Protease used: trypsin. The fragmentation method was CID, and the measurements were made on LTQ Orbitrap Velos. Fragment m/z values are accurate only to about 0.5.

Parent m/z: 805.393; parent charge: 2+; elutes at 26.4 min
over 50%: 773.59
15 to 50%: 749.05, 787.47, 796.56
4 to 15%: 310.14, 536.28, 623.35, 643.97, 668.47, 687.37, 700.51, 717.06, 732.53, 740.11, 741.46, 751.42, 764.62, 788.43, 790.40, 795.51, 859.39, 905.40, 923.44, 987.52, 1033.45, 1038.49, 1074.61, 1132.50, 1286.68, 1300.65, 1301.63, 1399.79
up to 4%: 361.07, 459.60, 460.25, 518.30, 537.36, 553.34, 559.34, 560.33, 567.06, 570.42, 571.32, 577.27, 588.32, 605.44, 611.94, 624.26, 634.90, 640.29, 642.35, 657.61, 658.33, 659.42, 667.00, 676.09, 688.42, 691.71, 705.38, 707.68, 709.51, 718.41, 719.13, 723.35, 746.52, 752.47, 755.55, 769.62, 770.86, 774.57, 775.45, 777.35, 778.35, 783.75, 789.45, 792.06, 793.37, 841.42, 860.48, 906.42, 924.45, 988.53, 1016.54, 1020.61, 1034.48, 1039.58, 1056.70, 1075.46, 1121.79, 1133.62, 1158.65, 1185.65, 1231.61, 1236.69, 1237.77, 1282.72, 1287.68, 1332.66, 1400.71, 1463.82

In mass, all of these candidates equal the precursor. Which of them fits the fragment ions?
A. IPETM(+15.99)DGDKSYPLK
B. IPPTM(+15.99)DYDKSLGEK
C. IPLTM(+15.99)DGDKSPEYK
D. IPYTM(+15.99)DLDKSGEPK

Option C. The counts of b and y ions that match are 7 for A, 5 for B, 19 for C and 8 for D.

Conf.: 0.99
Peak identities: 749.05 (y13++); 796.56 (precursor-H2O++); 751.42 (y6+); 859.39 (b8+); 687.37 (b6+); 905.40 (y8-H2O+); 740.11 (y13-H2O++); 536.28 (y4+); 1300.65 (b12+); 923.44 (y8+); 1038.49 (y9+); 643.97 (y11++); 623.35 (y5+); 700.51 (y12++); 987.52 (b9+); 310.14 (y2+); 1301.63 (b12+ M+1); 1286.68 (y11+); 1074.61 (b10+); 1399.79 (y12+); 924.45 (y8+ M+1); 860.48 (b8+ M+1); 659.42 (a6+); 1039.58 (y9+ M+1); 1400.71 (y12+ M+1); 1463.82 (b13+); 1185.65 (y10+); 752.47 (y6+ M+1); 688.42 (b6+ M+1); 988.53 (b9+ M+1); 1075.46 (b10+ M+1); 537.36 (y4+ M+1); 1287.68 (y11+ M+1); 624.26 (y5+ M+1)